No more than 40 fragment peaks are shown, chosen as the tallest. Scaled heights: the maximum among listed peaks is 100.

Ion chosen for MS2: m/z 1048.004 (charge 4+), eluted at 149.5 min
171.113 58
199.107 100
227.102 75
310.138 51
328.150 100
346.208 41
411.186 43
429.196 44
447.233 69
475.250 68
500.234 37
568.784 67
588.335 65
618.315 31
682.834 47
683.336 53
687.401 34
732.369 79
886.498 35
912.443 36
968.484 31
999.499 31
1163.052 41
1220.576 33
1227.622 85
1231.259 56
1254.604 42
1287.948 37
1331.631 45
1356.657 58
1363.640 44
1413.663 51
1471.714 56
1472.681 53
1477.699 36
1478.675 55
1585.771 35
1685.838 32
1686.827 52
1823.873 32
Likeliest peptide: TPETAGLSLEHVEVESADGTTEIHTLDEPEDQAVIEAQK 98%
Elemental formula: C177H282N46O71 | Monoisotopic mass: 4187.9870 Da | Intensity explained: 73% | Source protein: HTH cro/C1-type domain-containing protein (PA3804, Q9HXJ3) | Location: 142-180 | Order not fixed by the main ion series: T1-P2, G6-E10, E15-E22, I23-H24, T25-D27, P29-D31, Q32-A33, A37-K39
Annotation:
- a2, 171.113
- b2, 199.107
- PE internal, 227.102
- b3-H2O, 310.138
- b3, 328.150
- y3, 346.208
- b4-H2O, 411.186
- b4, 429.196
- y4, 475.250
- b5, 500.234
- b11(2+), 568.784
- y5, 588.335
- b12(2+), 618.315
- b13(2+), 682.834
- b13(2+) iso1, 683.336
- y6, 687.401
- b14(2+), 732.369
- y8, 886.498
- y17(2+), 968.484
- b10, 999.499
- y11, 1227.622
- y36(3+), 1287.948
- y12, 1356.657
- y25(2+), 1363.640
- b28-H2O(2+), 1472.681
- y27(2+), 1477.699
- y15, 1685.838
- y15 iso1, 1686.827

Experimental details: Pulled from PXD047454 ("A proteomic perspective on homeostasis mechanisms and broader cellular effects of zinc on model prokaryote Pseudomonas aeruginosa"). The sample material stems from Pseudomonas aeruginosa PAO1. Conditions of this sample: material: cells; medium: M9 minimal medium; time: 16 h (mid-log phase). Cleaved with trypsin. Spectra from Q Exactive.